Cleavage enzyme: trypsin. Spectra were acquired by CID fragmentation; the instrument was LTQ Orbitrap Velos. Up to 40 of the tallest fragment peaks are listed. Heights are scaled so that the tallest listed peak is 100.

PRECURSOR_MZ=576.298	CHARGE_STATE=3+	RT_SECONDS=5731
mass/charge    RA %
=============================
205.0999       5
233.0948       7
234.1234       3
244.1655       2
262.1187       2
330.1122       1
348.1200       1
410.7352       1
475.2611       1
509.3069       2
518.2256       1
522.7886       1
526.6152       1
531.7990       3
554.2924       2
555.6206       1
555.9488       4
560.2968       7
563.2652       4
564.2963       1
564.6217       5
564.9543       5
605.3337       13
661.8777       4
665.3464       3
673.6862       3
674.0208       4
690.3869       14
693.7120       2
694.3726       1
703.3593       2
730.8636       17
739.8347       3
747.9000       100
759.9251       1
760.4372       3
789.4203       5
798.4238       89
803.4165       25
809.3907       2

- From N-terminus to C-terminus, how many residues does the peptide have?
  Residue count: 15.

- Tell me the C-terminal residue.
  Lysine (K).

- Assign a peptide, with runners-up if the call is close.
  MTDGLFLEAFREVAK
Chance of being right: 99%

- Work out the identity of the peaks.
  205.0999 = a2, 233.0948 = b2, 330.1122 = b3-H2O, 348.1200 = b3, 410.7352 = y7++, 475.2611 = y8++, 518.2256 = b5, 522.7886 = y9-H2O++, 531.7990 = y9++, 605.3337 = y10++, 661.8777 = y11++, 690.3869 = y12++, 747.9000 = y13++, 789.4203 = y14-H2O++, 798.4238 = y14++